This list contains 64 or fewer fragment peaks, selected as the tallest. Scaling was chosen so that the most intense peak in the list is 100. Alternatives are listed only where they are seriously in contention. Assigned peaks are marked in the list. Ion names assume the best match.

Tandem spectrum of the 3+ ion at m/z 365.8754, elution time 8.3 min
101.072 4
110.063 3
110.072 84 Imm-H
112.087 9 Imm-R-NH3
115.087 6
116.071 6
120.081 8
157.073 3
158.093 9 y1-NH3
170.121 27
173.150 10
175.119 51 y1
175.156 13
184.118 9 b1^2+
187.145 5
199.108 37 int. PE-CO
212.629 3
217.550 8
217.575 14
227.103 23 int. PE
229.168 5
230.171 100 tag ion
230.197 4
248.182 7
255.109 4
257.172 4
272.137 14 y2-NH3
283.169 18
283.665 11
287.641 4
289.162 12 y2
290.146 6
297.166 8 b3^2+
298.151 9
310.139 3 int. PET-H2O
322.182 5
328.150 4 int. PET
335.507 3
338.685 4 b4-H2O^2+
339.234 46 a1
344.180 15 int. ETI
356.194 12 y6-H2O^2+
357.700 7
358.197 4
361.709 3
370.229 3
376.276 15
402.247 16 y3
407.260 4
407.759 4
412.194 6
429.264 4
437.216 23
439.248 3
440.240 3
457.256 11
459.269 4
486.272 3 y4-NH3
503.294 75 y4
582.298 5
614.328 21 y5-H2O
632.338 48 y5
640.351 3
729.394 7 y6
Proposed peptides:
1. [+229.1629]-HPETINR: very high
Elemental formula: C44[13C]4H79N14[15N]O14
Precursor mass error: +0.8 ppm
Bonds covered: 6 of 6

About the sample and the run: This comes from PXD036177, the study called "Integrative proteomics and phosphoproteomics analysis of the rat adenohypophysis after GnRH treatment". The sample was sourced from Rattus norvegicus. The study asks how gonadotropin-releasing hormone (GnRH) stimulation changes protein abundance and protein phosphorylation in the rat adenohypophysis, in relation to FSH synthesis and secretion. Male rats received a GnRH analog (gonadorelin) or served as negative controls, three pooled replicates per group. Samples were TMT-labelled, combined, fractionated by high-pH HPLC and analysed for the proteome and an IMAC-enriched phosphoproteome. Recorded for this sample: material: adenohypophysis; multiplexed conditions: negative control and GnRH (gonadorelin) treated. The digest was prepared with trypsin. The spectra come from Q Exactive HF, and fragmentation was by HCD.